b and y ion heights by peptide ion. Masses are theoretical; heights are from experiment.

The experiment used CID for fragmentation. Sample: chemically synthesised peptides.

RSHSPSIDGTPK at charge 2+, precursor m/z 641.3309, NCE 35
244.140 25 (b2) | 381.199 2 (b3) | 402.235 19 (y4) | 440.717 4 (b8^2+) | 468.231 8 (b4)
469.228 6 (b9^2+) | 517.262 5 (y5) | 519.764 4 (y10^2+) | 563.280 3 (y11^2+) | 565.284 1 (b5)
568.278 5 (b11^2+) | 630.346 1 (y6) | 652.316 1 (b6) | 765.400 9 (b7) | 814.430 8 (y8)
880.427 100 (b8) | 901.463 2 (y9) | 937.449 4 (b9) | 1038.496 48 (b10) | 1125.553 4 (y11)

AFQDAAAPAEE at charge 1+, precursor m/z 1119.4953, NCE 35
348.140 1 (y3) | 445.193 29 (y4) | 516.230 29 (y5) | 533.235 4 (b5) | 587.267 7 (y6)
604.273 10 (b6) | 658.304 9 (y7) | 675.310 100 (b7) | 772.362 4 (b8) | 773.331 3 (y8)
843.400 12 (b9) | 901.390 5 (y9) | 972.442 48 (b10) | 1048.458 1 (y10)

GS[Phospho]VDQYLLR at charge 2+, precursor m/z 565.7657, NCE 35
175.119 15 (y1) | 225.027 2 (b2) | 288.203 31 (y2) | 401.287 29 (y3) | 439.122 4 (b4)
453.756 4 (y7^2+) | 537.255 100 (y8^2+) | 692.409 13 (y5) | 730.244 4 (b6) | 807.436 21 (y6)
843.328 3 (b7) | 906.504 4 (y7) | 956.412 6 (b8)

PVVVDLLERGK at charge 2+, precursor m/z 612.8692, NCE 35
197.128 36 (b2) | 204.134 3 (y2) | 296.197 49 (b3) | 360.235 27 (y3) | 395.265 16 (b4)
415.740 3 (y7^2+) | 465.274 6 (y8^2+) | 489.278 31 (y4) | 510.292 51 (b5) | 511.306 21 (b9^2+)
514.809 78 (y9^2+) | 539.816 2 (b10^2+) | 564.343 20 (y10^2+) | 602.362 40 (y5) | 623.376 8 (b6)
715.446 87 (y6) | 736.460 7 (b7) | 830.473 100 (y7) | 865.503 11 (b8) | 929.541 86 (y8)
1021.604 12 (b9) | 1028.610 75 (y9) | 1078.625 7 (b10) | 1127.678 5 (y10)

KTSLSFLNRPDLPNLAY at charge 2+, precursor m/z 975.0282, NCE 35
430.266 1 (b4) | 517.298 1 (b5) | 577.298 16 (y5) | 630.341 2 (b11^2+) | 664.366 4 (b6)
686.883 3 (b12^2+) | 690.382 17 (y6) | 735.409 2 (b13^2+) | 777.451 8 (b7) | 792.431 18 (b14^2+)
805.409 1 (y7) | 848.973 45 (b15^2+) | 860.457 1 (y15^2+) | 884.491 100 (b16^2+) | 891.493 4 (b8)
902.462 13 (y8) | 910.981 3 (y16^2+) | 1047.595 23 (b9) | 1058.563 10 (y9) | 1144.647 2 (b10)
1172.606 19 (y10) | 1259.674 43 (b11) | 1285.690 14 (y11) | 1372.758 44 (b12) | 1432.758 8 (y12)
1519.790 10 (y13) | 1632.874 2 (y14) | 1719.906 4 (y15) | 1820.954 2 (y16)

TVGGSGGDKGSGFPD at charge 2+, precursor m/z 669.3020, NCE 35
201.123 1 (b2) | 231.098 37 (y2) | 378.166 2 (y3) | 540.733 4 (y12^2+) | 554.257 2 (b13^2+)
569.244 14 (y13^2+) | 579.241 1 (y6) | 602.783 3 (b14^2+) | 618.778 1 (y14^2+) | 631.268 2 (b8)
707.336 2 (y7) | 759.363 2 (b9) | 816.385 1 (b10) | 822.363 2 (y8) | 879.384 3 (y9)
903.417 4 (b11) | 936.406 6 (y10) | 960.438 4 (b12) | 1023.438 2 (y11) | 1080.459 2 (y12)
1107.506 100 (b13) | 1137.481 17 (y13)